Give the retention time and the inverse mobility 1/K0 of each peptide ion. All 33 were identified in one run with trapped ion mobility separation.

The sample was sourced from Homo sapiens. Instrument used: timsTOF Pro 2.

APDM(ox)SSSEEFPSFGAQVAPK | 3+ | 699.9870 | 67.7 min | 0.988
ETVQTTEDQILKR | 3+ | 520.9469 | 47.7 min | 0.823
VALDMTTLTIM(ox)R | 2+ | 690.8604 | 74.4 min | 0.995
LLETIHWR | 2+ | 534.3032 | 58.0 min | 0.915
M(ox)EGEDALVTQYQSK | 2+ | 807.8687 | 49.6 min | 1.048
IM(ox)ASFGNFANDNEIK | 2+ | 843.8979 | 65.8 min | 1.092
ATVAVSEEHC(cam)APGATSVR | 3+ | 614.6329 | 38.2 min | 0.891
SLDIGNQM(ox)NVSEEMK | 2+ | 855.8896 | 55.7 min | 1.066
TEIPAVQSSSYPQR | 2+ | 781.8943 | 50.2 min | 1.074
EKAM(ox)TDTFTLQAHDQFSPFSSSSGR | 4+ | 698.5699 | 65.1 min | 0.968
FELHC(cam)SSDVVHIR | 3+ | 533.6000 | 52.9 min | 0.863
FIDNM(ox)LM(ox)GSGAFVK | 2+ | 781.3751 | 64.2 min | 1.050
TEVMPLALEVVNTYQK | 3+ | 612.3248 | 87.5 min | 0.947
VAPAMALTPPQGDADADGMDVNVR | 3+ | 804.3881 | 74.0 min | 1.076
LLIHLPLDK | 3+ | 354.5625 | 70.0 min | 0.736
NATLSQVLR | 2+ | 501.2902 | 52.4 min | 0.858
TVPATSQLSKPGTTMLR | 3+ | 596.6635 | 52.8 min | 0.915
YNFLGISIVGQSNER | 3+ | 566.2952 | 84.6 min | 0.905
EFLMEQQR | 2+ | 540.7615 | 48.4 min | 0.899
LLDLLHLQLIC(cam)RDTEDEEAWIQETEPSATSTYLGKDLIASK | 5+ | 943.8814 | 100.4 min | 1.108
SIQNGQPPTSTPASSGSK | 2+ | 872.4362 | 33.7 min | 1.079
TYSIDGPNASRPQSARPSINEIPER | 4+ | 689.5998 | 53.9 min | 1.022
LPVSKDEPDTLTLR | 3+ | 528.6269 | 55.6 min | 0.840
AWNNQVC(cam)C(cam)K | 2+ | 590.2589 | 33.9 min | 0.922
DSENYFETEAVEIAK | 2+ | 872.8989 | 76.7 min | 1.123
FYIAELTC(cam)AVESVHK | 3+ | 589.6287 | 79.8 min | 0.888
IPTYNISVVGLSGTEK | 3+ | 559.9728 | 75.2 min | 0.885
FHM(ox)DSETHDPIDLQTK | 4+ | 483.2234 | 43.9 min | 0.849
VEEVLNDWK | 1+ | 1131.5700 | 58.0 min | 1.421
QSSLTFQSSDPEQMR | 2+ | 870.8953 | 55.6 min | 1.095
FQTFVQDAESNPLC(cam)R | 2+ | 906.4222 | 70.6 min | 1.120
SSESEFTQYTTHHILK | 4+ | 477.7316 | 53.4 min | 0.765
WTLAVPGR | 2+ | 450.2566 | 62.2 min | 0.803